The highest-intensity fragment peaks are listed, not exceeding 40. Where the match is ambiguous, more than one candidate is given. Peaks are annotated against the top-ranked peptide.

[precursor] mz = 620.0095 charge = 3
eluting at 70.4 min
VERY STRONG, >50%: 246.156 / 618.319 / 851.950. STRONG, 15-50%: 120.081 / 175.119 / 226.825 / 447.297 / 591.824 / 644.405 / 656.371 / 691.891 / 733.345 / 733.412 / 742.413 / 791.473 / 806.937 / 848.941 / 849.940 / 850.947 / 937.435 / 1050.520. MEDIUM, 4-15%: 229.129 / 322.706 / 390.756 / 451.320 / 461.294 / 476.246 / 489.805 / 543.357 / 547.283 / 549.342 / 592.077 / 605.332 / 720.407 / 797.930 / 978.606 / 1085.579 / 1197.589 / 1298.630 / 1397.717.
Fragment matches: 175.119 y1 +R, 246.156 y2 +A, 476.246 y4 +TE, 547.283 y5 +A, 618.319 y6 +A, 733.345 y7 +D, 937.435 y9 +GF, 1050.520 y10 +L, 1197.589 y11 +F, 1298.630 y12 +T, 461.294 b5(2+), 978.606 b6 +G, 489.805 b6(2+), 656.371 b9(2+) +FDA, 691.891 b10(2+) +A, 742.413 b11(2+) +T, 806.937 b12(2+) +E, 229.129 y2-17, 543.357 b2-17, 644.405 b3-17, 322.706 b3-17(2+), 791.473 b4-17, 733.412 b11-18(2+), 797.930 b12-18(2+), 120.081 immonium F
Putative peptide: [+304.2071]-RVTFLGFDAATEAR (confidence 99%)
Formula: C77[13C]7H133N21[15N]2O24
Precursor error: -0.1 ppm
Share of listed intensity explained: 59%
Cleavages seen: 12 of 13

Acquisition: The enzyme used for digestion was trypsin. The spectra were recorded on Orbitrap Fusion Lumos.